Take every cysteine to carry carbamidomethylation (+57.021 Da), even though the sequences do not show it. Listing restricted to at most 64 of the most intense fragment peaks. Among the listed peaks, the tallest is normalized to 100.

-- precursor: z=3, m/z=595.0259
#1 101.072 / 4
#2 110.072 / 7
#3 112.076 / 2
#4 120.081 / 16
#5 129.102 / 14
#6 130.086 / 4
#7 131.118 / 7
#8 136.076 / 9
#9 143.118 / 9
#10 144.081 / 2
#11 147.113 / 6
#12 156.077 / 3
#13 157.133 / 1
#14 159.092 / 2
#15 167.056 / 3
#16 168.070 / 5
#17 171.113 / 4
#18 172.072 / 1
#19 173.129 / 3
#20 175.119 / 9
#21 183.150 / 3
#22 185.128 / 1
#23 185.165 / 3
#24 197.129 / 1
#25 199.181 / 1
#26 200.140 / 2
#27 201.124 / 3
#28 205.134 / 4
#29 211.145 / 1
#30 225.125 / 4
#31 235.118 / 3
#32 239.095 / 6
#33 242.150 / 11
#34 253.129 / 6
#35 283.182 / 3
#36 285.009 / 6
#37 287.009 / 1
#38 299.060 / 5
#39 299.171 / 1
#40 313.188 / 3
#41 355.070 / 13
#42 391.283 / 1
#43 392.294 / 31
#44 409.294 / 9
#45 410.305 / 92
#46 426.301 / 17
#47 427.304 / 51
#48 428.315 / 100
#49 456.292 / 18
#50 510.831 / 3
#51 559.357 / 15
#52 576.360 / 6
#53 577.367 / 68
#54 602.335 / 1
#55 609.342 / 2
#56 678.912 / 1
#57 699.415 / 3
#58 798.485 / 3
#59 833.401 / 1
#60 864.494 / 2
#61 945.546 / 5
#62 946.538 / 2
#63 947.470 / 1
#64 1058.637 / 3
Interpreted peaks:
mz,ion
101.072,Imm-Q
120.081,Imm-F
175.119,y1
225.125,b2-NH3
242.150,b2
313.188,b3
456.292,y4
678.912,y12++
699.415,y6
798.485,y7
945.546,y8
1058.637,y9
Peptide candidates:
1. LQALGLQLFVKDPALR at M+1	fairly high
Mods: none | Share of listed intensity explained: 13% | Taxon: Homo sapiens

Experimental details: Species of origin: Homo sapiens. Experimental condition: material: liver tissue; method: LC-MS/MS, Q Exactive HF. The protein sample was treated with trypsin for digestion. Fragmentation = HCD.